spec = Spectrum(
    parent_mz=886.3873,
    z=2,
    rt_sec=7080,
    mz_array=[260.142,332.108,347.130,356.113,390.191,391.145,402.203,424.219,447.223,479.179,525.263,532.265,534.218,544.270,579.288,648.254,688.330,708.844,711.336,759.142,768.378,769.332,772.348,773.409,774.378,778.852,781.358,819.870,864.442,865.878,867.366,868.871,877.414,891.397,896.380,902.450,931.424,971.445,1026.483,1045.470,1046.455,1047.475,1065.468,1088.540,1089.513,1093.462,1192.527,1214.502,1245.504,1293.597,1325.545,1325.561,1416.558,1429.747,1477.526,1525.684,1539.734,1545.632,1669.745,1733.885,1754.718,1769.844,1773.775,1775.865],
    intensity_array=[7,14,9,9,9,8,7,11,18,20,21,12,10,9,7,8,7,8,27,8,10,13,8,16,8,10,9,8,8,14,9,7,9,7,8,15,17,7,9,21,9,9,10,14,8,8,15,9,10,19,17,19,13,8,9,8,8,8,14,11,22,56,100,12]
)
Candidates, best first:
- TDDFTFNYGWTYNK (prob. 99%)
PTMs: none
Chemical formula: C83H106N18O26
Theoretical neutral mass: 1770.7526 Da
Share of listed intensity explained: 22%
Species: Escherichia coli
Measured neutral mass: 1770.760 Da
Order not fixed by the main ion series: T1-D3, Y12-K14
Fragment annotation: {"332.108": "b3", "424.219": "y3", "479.179": "b4", "525.263": "y4", "711.336": "y5", "768.378": "y6", "769.332": "y12-H2O^2", "931.424": "y7", "1045.470": "y8", "1192.527": "y9", "1293.597": "y10"}

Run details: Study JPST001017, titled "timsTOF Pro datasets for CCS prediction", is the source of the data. Sample origin: Escherichia coli. The sample: run type: fraction series; extract: tryptic digest, SCX StageTip fractionation; fraction: SCX fraction 2. Proteins were proteolysed with trypsin. Measurements were performed with timsTOF Pro as the instrument.